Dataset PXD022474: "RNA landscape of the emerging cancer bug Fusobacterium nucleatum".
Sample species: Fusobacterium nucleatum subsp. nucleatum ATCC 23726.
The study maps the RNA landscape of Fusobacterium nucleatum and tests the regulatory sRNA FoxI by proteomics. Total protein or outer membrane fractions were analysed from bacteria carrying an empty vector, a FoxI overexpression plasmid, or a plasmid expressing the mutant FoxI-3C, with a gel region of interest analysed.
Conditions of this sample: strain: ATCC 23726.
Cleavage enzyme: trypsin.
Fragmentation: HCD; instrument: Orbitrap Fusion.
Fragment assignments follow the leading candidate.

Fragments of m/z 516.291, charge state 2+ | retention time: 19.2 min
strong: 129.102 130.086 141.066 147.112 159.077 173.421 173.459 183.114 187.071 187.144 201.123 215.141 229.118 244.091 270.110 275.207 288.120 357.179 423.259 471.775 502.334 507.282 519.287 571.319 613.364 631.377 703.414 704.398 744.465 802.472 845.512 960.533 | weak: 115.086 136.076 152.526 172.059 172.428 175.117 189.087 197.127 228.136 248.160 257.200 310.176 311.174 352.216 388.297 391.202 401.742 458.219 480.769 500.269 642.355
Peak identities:
147.112 → y1
275.207 → y2
388.297 → y3
502.334 → y4
631.377 → y5
744.465 → y6
845.512 → y7
423.259 → y7²⁺
960.533 → y8
480.769 → y8²⁺
187.071 → b2
288.120 → b3
129.102 → y1-H2O
130.086 → y1-NH3
613.364 → y5-H2O
471.775 → y8-H2O²⁺
270.110 → b3-H2O
159.077 → a2
507.282 → parent-H2O²⁺
187.144 → TL-CO internal
197.127 → TL-H2O internal
215.141 → TL internal
228.136 → NI internal
244.091 → EN internal
357.179 → LEN internal
Possible identities: {"ADTLENIKK": 0.99}
Modifications: none
Calculated monoisotopic mass: 1030.5659 Da
Share of listed intensity explained: 61%
Organism: Fusobacterium nucleatum
Observed mass: 1030.567 Da
Order not shown by the fragments: none